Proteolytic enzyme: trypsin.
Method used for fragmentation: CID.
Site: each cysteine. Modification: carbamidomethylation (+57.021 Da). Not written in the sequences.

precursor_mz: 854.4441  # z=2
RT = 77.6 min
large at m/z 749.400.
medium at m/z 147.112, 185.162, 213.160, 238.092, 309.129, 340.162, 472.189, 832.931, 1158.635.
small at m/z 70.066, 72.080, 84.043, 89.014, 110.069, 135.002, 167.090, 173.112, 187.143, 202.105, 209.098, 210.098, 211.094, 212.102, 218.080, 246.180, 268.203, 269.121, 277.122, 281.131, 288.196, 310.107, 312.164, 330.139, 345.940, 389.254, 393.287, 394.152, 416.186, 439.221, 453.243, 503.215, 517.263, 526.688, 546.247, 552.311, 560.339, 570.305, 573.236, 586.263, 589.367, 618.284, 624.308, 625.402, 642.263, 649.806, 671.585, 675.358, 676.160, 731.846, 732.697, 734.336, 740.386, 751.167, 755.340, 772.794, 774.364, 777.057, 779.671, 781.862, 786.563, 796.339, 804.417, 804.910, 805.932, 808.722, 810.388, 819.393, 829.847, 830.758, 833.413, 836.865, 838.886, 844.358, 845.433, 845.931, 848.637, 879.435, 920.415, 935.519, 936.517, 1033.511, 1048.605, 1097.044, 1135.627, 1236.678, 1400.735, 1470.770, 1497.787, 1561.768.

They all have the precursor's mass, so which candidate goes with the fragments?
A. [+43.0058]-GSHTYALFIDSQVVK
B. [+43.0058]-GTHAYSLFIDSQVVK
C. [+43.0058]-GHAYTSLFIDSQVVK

C: [+43.0058]-GHAYTSLFIDSQVVK. Matched fragment ions of the b and y series: 13 for A, 15 for B and 20 for C.

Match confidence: 90%
Fragment ions:
| m/z | ion |
|---|---|
| 147.112 | y1 +K |
| 246.180 | y2 +V |
| 560.339 | y5 +SQV |
| 675.358 | y6 +D |
| 935.519 | y8 +FI |
| 1048.605 | y9 +L |
| 1135.627 | y10 +S |
| 1236.678 | y11 +T |
| 1470.770 | y13 +AY |
| 804.417 | y14++ +H |
| 238.092 | b2 +[+43.0058]-GH |
| 309.129 | b3 +A |
| 472.189 | b4 +Y |
| 573.236 | b5 +T |
| 920.415 | b8 +SLF |
| 1033.511 | b9 +I |
| 517.263 | b9++ |
| 618.284 | b11++ +DS |
| 731.846 | b13++ +QV |
| 1561.768 | b14 +V |
| 642.263 | b6-H2O |
| 755.340 | b7-H2O |
| 210.098 | a2 |
| 281.131 | a3 |
| 845.433 | p-H2O++ |
| 845.931 | p-NH3++ |
| 72.080 | imm. V |
| 84.043 | imm. Q-NH3 |
| 110.069 | imm. H |
| 936.517 | y8 isotope |